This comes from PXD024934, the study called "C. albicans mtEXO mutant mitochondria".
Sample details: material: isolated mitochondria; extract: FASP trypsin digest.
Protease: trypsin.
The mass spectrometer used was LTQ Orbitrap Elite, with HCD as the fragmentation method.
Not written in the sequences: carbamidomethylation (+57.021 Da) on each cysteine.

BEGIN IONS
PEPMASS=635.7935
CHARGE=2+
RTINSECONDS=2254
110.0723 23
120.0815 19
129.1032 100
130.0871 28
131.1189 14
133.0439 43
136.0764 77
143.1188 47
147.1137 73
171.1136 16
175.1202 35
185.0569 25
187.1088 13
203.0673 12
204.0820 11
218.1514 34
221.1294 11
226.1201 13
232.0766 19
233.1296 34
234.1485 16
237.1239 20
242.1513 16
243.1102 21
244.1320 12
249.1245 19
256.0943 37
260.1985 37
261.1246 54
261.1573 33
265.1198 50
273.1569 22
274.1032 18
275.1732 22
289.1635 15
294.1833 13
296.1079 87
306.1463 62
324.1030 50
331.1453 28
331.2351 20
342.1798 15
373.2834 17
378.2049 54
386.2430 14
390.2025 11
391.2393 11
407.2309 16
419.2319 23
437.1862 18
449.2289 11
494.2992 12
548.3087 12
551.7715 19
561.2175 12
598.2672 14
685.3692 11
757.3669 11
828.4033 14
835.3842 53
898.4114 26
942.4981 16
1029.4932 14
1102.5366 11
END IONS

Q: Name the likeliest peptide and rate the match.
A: DSAVNSVCYGAK [99%]

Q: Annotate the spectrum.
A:
* 129.1032 = y1-H2O
* 130.0871 = y1-NH3
* 133.0439 = immonium C(cam)
* 136.0764 = immonium Y
* 147.1137 = y1
* 185.0569 = b2-H2O
* 203.0673 = b2
* 218.1514 = y2
* 256.0943 = b3-H2O
* 274.1032 = b3
* 275.1732 = y3
* 598.2672 = y5
* 898.4114 = y8

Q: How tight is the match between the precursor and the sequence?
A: The error is +5.1 ppm, given a calculated m/z of 635.7903.